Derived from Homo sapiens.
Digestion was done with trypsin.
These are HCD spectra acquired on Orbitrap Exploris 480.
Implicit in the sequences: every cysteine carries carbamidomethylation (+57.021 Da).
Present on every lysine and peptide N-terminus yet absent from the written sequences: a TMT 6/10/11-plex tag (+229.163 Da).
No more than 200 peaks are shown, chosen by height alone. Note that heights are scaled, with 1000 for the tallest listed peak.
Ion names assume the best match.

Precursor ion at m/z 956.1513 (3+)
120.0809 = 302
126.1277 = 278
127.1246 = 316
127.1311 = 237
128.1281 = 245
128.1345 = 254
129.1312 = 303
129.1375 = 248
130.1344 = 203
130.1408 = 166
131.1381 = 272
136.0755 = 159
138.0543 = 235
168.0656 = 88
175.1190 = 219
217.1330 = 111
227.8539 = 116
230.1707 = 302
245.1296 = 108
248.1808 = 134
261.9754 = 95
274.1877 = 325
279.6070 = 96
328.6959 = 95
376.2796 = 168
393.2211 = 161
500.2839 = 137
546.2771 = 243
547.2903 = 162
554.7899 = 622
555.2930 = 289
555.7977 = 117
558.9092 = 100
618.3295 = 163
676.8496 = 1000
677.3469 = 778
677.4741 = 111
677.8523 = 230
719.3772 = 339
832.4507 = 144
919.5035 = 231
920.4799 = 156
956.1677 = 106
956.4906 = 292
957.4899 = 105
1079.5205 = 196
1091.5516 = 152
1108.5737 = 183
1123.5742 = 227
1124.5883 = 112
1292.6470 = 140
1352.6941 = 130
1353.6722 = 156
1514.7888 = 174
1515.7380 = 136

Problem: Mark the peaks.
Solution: 676.8496: y11++; 677.3469: y11++ isotope; 554.7899: y9++; 719.3772: b5; 274.1877: y2; 127.1246: reporter ion; 129.1312: reporter ion; 120.0809: immonium F; 230.1707: tag ion; 555.2930: y9++ isotope; 126.1277: reporter ion; 131.1381: reporter ion; 128.1345: reporter ion; 129.1375: reporter ion; 128.1281: reporter ion; 546.2771: y9-NH3++; 127.1311: reporter ion; 677.8523: y11++ 2nd isotope; 1123.5742: b9; 175.1190: y1; 130.1344: reporter ion; 1108.5737: y9; 130.1408: reporter ion; 618.3295: b4; 547.2903: b3; 393.2211: y6++; 136.0755: immonium Y; 1091.5516: y9-NH3; 500.2839: y4; 1352.6941: y11; 555.7977: y9++ 2nd isotope; 217.1330: internal PF-CO; 245.1296: internal PF; 328.6959: y5++

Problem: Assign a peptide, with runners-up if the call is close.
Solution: STEATLSFGYLDPFPPEERPEVR, probability 0.99

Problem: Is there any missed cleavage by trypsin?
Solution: The peptide contains none.

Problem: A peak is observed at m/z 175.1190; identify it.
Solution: The identity of the m/z 175.1190 peak is y1: the last residue (R), charge 1+.